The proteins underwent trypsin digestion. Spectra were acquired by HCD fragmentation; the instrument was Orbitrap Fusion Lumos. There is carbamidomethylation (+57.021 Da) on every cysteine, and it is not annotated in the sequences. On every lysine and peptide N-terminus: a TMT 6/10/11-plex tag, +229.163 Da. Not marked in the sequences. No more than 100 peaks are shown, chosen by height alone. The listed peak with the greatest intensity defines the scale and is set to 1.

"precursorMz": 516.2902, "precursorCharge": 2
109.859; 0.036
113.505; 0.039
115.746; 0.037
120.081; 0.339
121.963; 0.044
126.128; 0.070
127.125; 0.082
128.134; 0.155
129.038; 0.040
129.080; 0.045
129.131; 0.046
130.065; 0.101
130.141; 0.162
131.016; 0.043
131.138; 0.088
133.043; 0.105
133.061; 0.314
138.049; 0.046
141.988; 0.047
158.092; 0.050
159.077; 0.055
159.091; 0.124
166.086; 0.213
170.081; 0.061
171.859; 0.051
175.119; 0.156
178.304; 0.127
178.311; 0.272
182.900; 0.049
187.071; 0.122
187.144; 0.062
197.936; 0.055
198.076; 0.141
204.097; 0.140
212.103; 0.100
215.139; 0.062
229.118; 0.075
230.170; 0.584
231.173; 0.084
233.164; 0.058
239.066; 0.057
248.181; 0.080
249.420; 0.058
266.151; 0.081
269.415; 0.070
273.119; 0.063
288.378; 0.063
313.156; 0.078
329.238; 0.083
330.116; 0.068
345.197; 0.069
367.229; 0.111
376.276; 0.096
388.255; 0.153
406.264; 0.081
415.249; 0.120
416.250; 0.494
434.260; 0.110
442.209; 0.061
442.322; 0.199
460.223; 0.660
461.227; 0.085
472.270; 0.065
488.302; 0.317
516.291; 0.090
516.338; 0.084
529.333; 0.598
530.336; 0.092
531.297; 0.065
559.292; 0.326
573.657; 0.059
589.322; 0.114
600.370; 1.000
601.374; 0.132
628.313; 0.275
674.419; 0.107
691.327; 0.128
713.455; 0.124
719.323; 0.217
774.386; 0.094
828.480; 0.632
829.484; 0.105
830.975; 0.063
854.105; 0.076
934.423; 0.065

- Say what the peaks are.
  133.061,y1
204.097,y2
416.250,b1
529.333,b2
600.370,b3
713.455,b4
828.480,b5
187.071,y2-NH3
388.255,a1
516.291,p^2
159.091,Imm-W
230.170,whole tag
126.128,tag reporter
127.125,tag reporter
128.134,tag reporter
129.131,tag reporter
130.141,tag reporter
131.138,tag reporter
231.173,whole tag+i
530.336,b2+i
601.374,b3+i
829.484,b5+i

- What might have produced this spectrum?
  WLAIDAN (confidence 0.99)

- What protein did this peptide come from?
  Importin subunit beta-1 (Kpnb1, P70168), residues 80 to 86.

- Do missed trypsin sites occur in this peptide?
  Count: 0.

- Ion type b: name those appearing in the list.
  b1, b2, b3, b4 and b5.

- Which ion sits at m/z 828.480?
  Peak at m/z 828.480, assigned b5: the first 5 residues (WLAID), charge 1+.